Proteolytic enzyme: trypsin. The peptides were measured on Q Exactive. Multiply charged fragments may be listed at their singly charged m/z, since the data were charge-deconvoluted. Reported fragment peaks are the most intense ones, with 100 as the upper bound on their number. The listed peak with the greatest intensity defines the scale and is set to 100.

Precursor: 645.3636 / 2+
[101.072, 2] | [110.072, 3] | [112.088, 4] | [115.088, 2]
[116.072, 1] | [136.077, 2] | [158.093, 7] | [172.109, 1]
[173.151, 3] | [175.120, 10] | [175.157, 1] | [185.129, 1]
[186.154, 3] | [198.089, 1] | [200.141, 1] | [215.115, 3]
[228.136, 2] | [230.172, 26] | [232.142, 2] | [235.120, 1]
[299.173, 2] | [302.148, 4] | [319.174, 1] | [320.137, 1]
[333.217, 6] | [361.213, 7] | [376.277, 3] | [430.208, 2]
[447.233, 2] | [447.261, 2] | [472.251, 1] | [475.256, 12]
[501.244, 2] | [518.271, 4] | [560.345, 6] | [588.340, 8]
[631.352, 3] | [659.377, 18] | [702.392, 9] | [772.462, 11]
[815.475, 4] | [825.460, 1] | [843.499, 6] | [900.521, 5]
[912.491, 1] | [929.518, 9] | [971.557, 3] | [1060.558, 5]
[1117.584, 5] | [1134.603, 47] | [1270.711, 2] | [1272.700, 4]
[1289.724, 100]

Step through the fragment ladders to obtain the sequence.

Converting the precursor at m/z 645.3636 (2+) to neutral mass gives 1288.713 Da.

y series, C-terminal end first, starting from the mass of water plus a proton (19.018):
y1 175.120: +156.102 = R
y2 232.142: +57.022 = G
y3 319.174: +87.032 = S
y? 447.233: +128.059 = a gap, perhaps Q, or A + G
y? 518.271: +71.038 = A
y? 631.352: +113.081 = L/I
y? 702.392: +71.040 = A
y? 815.475: +113.083 = L/I
y? 929.518: +114.043 = N
From: last y ion; to: whole peptide (MH+); difference: 360.20 = M with the terminal +229.16

Starting from a proton (1.007), the b series reads from the N-terminus:
b1 361.213: +360.206 = M with the terminal +229.16
b2 475.256: +114.043 = N
b3 588.340: +113.084 = L/I
b4 659.377: +71.037 = A
b5 772.462: +113.085 = L/I
b6 843.499: +71.037 = A
b7 900.521: +57.022 = G
b8 971.557: +71.036 = A
End of the b ladder to MH+ - H2O: 300.15 = a gap, left open

The spectrum is assigned to (+229.16)-MNIAIAGASGR, calculated mass 1288.712 Da. Note that the steps do not separate L from I.

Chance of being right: 99%
Annotated peaks: imm R-NH3 = 112.088, y1-NH3 = 158.093, y1 = 175.120, y2-NH3 = 215.115, tag ion = 230.172, y2 = 232.142, internal NIA = 299.173, y3-NH3 = 302.148, y3 = 319.174, a1 = 333.217, b1 = 361.213, y5-NH3 = 430.208, y5 = 447.233, a2 = 447.261, b2 = 475.256, y6-NH3 = 501.244, y6 = 518.271, a3 = 560.345, b3 = 588.340, y7 = 631.352, b4 = 659.377, y8 = 702.392, b5 = 772.462, y9 = 815.475, b6 = 843.499, b7 = 900.521, y10-NH3 = 912.491, y10 = 929.518, b8 = 971.557, p = 1289.724